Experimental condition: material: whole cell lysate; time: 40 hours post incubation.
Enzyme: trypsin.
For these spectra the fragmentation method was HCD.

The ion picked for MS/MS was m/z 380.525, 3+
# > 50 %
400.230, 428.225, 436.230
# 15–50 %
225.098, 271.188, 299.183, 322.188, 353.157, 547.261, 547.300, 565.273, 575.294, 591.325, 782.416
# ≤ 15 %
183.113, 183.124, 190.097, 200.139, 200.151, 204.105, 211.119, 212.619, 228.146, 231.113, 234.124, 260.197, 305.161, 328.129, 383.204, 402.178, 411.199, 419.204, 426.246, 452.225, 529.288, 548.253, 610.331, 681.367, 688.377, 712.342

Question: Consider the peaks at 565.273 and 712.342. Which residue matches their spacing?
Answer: Gap of 147.069 observed, consistent with residue mass 147.068 for phenylalanine (F).

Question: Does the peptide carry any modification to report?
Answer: The answer is no.

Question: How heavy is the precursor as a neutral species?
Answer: Taking the proton mass 1.00728 off the m/z and then multiplying by 3 gives 1138.553 Da.

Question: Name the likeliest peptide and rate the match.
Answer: RAAEFENFR
Estimated confidence: 0.99
Other candidates: none

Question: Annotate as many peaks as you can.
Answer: 200.151: a2, 211.119: b2-NH3, 228.146: b2, 271.188: a3, 299.183: b3, 305.161: y2-NH3, 322.188: y2, 400.230: a4, 411.199: b4-NH3, 419.204: y3-NH3, 428.225: b4, 436.230: y3, 547.261: y4-H2O, 547.300: a5, 565.273: y4, 575.294: b5, 712.342: y5

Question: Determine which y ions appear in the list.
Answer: y2, y3, y4 and y5.